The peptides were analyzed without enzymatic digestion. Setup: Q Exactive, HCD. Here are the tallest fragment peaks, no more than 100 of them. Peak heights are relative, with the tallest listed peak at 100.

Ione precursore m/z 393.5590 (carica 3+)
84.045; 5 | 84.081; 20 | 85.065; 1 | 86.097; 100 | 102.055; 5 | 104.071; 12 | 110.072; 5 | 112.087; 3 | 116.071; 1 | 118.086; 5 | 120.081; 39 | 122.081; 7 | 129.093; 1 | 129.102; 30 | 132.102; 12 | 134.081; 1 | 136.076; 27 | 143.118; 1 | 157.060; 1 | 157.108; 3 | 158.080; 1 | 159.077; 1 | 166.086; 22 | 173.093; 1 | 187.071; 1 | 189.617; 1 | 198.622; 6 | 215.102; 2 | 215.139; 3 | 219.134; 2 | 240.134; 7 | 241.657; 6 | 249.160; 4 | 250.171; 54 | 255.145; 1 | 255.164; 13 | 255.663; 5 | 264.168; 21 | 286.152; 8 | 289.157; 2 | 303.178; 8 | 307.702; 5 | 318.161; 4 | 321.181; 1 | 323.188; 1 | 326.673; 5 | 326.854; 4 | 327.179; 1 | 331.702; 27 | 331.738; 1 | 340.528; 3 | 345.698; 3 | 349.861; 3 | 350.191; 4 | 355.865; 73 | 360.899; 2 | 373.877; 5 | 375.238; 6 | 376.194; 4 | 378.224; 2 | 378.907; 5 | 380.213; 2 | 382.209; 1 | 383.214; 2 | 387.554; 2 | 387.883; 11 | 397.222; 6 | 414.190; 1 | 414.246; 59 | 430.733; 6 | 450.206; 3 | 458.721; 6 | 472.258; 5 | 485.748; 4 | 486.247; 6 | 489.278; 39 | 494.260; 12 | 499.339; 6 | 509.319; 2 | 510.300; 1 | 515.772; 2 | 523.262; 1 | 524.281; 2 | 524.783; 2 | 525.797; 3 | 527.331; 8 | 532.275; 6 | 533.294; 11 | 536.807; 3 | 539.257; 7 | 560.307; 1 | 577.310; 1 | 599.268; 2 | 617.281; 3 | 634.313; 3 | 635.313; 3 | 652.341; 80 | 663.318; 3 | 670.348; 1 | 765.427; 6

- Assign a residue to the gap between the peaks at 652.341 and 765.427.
  The separation is 113.086, consistent with leucine or isoleucine (L/I) at residue mass 113.084.

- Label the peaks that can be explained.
  - 84.045: E-H2O immonium
- 84.081: K-NH3 immonium
- 86.097: L/I immonium
- 102.055: E immonium
- 112.087: R-NH3 immonium
- 132.102: y1
- 136.076: Y immonium
- 198.622: b3-H2O 2+
- 219.134: y2
- 255.164: b4-H2O 2+
- 264.168: b4 2+
- 286.152: b2
- 318.161: y5-NH3 2+
- 326.673: y5 2+
- 345.698: b5 2+
- 375.238: y3
- 383.214: y6 2+
- 387.554: precursor-H2O 3+
- 387.883: precursor-NH3 3+
- 397.222: b3-NH3
- 414.246: b3
- 472.258: y4-NH3
- 489.278: y4
- 499.339: a4
- 509.319: b4-H2O
- 510.300: b4-NH3
- 515.772: b8-NH3 2+
- 524.281: b8 2+
- 524.783: b8 2+ M+1
- 527.331: b4
- 635.313: y5-NH3
- 652.341: y5
- 765.427: y6

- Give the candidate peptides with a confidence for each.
  1) REKIYNRSL | 99%

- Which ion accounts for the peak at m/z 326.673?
  It is y5 2+ at m/z 326.673: the last 5 residues (YNRSL), charge 2+.

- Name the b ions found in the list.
  b2, b3, b4, b5 and b8.